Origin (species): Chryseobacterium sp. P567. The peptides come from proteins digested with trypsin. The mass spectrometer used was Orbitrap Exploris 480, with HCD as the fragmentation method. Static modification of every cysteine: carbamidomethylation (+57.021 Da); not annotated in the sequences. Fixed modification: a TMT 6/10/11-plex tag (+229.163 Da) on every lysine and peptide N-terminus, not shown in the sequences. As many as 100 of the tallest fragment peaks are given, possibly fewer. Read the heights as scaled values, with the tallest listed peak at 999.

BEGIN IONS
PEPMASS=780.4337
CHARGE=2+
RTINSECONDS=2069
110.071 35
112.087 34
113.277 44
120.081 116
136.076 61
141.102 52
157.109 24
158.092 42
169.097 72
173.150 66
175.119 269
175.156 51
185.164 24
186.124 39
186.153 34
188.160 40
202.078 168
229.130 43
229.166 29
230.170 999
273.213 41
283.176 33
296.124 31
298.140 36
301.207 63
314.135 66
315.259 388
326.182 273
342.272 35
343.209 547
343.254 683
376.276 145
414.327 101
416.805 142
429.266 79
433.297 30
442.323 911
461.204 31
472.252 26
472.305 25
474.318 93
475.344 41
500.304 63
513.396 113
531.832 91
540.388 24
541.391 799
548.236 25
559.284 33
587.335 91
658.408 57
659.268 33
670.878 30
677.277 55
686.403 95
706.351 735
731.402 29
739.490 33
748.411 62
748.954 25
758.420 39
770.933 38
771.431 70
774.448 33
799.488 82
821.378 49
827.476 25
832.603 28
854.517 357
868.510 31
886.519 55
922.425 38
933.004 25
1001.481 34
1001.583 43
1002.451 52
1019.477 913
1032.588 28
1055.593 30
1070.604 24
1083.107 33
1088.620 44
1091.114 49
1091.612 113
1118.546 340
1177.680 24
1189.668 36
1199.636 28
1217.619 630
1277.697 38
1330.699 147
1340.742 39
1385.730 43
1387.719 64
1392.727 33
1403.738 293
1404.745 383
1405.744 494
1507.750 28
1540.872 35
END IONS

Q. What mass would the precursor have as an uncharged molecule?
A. Using (m/z − 1.00728) × 2, the mass is 1558.853 Da.

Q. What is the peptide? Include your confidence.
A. {"IVVPTDFSEPAR": "very high"}

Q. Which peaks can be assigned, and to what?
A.
112.087,imm(R-NH3)
120.081,imm(F)
141.102,internal PA-CO
157.109,y1-H2O
158.092,y1-NH3
169.097,internal PA
175.119,y1
229.130,y2-NH3
230.170,whole tag
296.124,internal PTD-H2O
298.140,internal EPA
314.135,internal PTD
315.259,a1
326.182,y3-NH3
343.209,y3
343.254,b1
414.327,a2
442.323,b2
461.204,internal PTDF
472.252,y4
513.396,a3
541.391,b3
548.236,internal PTDFS
559.284,y5
677.277,internal PTDFSE
706.351,y6
739.490,b5
771.431,precursor-H2O 2+
821.378,y7
854.517,b6
922.425,y8
1001.583,b7
1002.451,y9-NH3
1019.477,y9
1070.604,b8-H2O
1088.620,b8
1118.546,y10
1217.619,y11

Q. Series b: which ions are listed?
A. b1, b2, b3, b5, b6, b7 and b8.

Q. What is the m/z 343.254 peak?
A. The peak at m/z 343.254 is assigned to b1, which represents the first residue (I), charge 1+.